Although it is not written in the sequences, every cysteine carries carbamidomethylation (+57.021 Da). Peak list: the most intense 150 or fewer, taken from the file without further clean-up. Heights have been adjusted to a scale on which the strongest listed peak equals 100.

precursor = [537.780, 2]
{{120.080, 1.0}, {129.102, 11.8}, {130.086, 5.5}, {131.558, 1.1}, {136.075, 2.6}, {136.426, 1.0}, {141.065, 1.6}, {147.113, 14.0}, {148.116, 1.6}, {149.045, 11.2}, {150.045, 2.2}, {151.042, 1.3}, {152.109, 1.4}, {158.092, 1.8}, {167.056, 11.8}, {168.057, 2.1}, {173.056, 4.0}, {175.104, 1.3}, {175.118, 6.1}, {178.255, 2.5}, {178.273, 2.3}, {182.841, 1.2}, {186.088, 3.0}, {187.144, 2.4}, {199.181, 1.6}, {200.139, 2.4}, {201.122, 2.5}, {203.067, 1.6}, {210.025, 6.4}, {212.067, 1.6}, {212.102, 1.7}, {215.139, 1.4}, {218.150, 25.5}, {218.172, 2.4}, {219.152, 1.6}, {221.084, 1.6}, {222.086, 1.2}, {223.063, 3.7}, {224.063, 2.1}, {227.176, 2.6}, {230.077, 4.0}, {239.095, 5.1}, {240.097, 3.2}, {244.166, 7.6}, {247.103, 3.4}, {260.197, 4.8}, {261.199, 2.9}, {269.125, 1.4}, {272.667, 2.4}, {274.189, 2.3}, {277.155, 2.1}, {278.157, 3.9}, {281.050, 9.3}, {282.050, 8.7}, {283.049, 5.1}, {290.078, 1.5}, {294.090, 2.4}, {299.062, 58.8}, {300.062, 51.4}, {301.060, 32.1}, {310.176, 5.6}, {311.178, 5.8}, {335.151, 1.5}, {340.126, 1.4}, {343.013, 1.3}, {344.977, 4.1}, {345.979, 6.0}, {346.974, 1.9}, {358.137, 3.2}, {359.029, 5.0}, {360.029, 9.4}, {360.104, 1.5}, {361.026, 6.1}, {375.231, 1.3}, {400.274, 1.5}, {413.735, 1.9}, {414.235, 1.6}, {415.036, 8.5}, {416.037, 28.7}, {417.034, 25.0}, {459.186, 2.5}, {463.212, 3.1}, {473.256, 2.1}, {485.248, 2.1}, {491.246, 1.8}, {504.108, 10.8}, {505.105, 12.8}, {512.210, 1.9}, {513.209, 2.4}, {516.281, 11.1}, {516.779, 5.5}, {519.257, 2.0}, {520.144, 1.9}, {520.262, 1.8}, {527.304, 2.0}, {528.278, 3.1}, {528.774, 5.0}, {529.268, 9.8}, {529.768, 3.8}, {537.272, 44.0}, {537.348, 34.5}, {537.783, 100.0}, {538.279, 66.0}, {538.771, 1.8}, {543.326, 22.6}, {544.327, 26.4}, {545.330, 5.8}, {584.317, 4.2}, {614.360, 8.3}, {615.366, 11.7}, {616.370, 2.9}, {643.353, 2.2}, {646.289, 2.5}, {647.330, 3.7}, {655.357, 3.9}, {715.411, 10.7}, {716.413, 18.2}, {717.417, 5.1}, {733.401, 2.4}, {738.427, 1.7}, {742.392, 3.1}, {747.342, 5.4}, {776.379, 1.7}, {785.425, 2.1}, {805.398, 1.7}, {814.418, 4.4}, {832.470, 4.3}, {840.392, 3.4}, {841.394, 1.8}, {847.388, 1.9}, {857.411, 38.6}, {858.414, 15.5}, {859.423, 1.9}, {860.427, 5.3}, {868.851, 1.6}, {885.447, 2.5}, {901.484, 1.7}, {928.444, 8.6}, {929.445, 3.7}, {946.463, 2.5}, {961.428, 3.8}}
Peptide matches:
1. (+43.01)-VRGEVASDAK: 65%
2. anything else: 35%
Labelled peaks: 129.102 y1-H2O, 130.086 y1-NH3, 147.113 y1, 148.116 y1 iso1, 200.139 y2-H2O, 201.122 y2-NH3, 218.150 y2, 219.152 y2 iso1, 485.248 b4, 491.246 y5, 528.774 prec-H2O^2, 529.268 prec-NH3^2, 529.768 prec-NH3^2 iso1, 537.783 prec^2, 584.317 b5, 655.357 b6, 742.392 b7, 776.379 y8, 840.392 b8-NH3, 841.394 b8-NH3 iso1, 857.411 b8, 858.414 b8 iso1, 859.423 b8 iso2, 928.444 b9, 929.445 b9 iso1

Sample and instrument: Origin (species): Mus musculus. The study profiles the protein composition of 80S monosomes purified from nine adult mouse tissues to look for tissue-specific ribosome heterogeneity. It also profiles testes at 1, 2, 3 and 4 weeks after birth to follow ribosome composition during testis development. The protein sample was treated with trypsin for digestion. Data were collected with HCD fragmentation on Orbitrap Fusion Lumos.